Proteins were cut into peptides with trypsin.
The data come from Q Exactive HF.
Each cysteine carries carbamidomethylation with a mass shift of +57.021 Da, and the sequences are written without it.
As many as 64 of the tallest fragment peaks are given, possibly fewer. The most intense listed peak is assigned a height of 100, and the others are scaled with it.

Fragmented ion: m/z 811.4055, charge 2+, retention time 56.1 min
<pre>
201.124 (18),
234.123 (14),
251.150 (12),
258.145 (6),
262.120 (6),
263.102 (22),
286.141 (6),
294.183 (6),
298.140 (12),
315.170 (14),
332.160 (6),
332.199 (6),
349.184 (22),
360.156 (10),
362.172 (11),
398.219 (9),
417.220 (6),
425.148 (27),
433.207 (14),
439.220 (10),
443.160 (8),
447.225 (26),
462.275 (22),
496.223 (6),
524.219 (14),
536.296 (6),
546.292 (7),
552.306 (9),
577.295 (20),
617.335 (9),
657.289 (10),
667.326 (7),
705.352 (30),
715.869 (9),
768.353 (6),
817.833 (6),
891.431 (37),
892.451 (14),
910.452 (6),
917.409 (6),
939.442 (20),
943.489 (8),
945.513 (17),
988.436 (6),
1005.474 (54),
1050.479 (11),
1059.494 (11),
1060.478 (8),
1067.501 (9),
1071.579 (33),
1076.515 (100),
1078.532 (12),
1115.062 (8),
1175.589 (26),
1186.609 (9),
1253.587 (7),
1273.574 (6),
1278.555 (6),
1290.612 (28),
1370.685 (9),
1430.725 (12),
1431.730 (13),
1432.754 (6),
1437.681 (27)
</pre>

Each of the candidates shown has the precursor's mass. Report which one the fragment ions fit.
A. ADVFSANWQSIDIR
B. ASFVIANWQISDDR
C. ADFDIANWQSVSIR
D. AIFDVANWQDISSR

D, which is AIFDVANWQDISSR.

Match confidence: 0.99
Assigned peaks: internal IS at 201.12; internal FD at 263.10; internal DVA at 286.14; y3-NH3 at 332.16; b3 at 332.20; y3 at 349.18; internal FDV at 362.17; internal FDVA at 433.21; b4 at 447.23; y4 at 462.28; b5 at 546.29; y5 at 577.30; b6 at 617.34; y6 at 705.35; y7 at 891.43; y8-NH3 at 988.44; y8 at 1005.47; y9-NH3 at 1059.49; y9 at 1076.52; y10 at 1175.59; y11-NH3 at 1273.57; y11 at 1290.61; y12 at 1437.68